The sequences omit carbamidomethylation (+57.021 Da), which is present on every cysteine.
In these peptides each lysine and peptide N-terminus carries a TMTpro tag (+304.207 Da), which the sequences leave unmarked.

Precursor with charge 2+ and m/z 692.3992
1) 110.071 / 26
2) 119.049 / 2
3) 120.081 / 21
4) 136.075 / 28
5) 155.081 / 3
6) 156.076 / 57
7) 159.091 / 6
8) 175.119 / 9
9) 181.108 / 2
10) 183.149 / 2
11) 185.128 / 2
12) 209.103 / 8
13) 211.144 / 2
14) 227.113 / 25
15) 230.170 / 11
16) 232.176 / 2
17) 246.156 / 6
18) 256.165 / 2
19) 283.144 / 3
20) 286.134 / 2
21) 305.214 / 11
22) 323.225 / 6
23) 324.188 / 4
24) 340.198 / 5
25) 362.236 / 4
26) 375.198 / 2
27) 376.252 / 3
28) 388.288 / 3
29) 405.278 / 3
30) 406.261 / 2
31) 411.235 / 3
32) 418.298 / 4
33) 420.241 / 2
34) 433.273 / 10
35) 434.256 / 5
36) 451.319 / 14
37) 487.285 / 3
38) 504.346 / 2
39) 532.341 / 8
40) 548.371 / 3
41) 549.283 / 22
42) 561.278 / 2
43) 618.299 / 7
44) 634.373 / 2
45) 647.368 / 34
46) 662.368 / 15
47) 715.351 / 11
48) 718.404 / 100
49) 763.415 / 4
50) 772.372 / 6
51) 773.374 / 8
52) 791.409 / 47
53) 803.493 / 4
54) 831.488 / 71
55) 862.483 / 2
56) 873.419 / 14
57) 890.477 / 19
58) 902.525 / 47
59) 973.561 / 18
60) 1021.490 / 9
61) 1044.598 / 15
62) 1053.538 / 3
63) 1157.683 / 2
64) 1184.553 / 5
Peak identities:
y1+: 156.076
y2+: 227.113
y3+: 340.198
y4+: 411.235
b1+: 362.236
b2+: 433.273
b3+: 532.341
b4+: 647.368
b5+: 718.404
b6+: 831.488
b7+: 902.525
b8+: 973.561
b9+: 1044.598
b10+: 1157.683
y2-H2O+: 209.103
a2+: 405.278
a3+: 504.346
a6+: 803.493
int. AL: 185.128
int. ALA: 256.165
immonium H: 110.071
whole tag: 305.214
Likeliest peptide: GAVDALAAALAH
Assignment confidence: confident
Mods: only the fixed ones
Chemical formula: C55[13C]7H103N15[15N]2O18
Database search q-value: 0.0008
From protein: ATP-dependent RNA helicase DDX50 (Ddx50, Q99MJ9)
Protein's organism: Mus musculus
Measured neutral mass: 1382.784 Da
Residues the ladder does not order: none

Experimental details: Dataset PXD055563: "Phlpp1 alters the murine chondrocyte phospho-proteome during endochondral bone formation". In terms of species, the sample is from Mus musculus. Experimental condition: material: chondrocytes; extract: total protein (unenriched); fraction: 09. Cleaved with trypsin. Analysis was carried out on Orbitrap Fusion Lumos.